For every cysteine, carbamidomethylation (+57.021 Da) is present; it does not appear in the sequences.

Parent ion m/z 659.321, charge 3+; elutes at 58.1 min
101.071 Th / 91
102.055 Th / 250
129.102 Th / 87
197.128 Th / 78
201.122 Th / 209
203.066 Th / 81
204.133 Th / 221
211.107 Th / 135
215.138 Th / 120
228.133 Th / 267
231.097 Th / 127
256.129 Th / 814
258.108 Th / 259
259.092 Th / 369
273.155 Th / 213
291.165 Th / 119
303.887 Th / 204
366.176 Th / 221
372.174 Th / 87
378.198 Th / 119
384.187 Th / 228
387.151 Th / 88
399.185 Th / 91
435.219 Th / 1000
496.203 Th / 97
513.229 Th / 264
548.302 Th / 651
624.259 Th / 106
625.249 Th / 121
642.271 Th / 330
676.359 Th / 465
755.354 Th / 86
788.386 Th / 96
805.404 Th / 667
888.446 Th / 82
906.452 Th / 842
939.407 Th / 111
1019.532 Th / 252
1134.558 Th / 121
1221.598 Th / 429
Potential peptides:
#1 [Formyl]-NLQEEISDLTEQLGSSGK	0.50
Matched peaks: y2+ (204.133), y3+ (291.165), y4+ (378.198), y5+ (435.219), y6+ (548.302), y7+ (676.359), y8+ (805.404), y9+ (906.452), y10+ (1019.532), y11+ (1134.558), y12+ (1221.598), b2+ (256.129), b3+ (384.187), b4+ (513.229), b5+ (642.271), b6+ (755.354), y1-H2O+ (129.102), y3-H2O+ (273.155), y9-H2O+ (888.446), b3-H2O+ (366.176), b4-NH3+ (496.203), b5-H2O+ (624.259), b5-NH3+ (625.249), b8-H2O+ (939.407), a2+ (228.133), internal-LT-H2O (197.128), internal-IS (201.122), internal-SD (203.066), internal-LT (215.138), internal-TE (231.097), internal-QE (258.108), internal-EE (259.092), internal-EEI (372.174), internal-QEE (387.151), immonium Q (101.071), immonium E (102.055)

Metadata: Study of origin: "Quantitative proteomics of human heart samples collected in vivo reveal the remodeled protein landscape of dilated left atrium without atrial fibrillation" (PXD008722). Organism of origin: Homo sapiens. Conditions of this sample: material: right atrium biopsy; clinical group: mitral valve regurgitation; fraction: 9. Proteins were digested with trypsin. Instrument and fragmentation method: Q Exactive, HCD.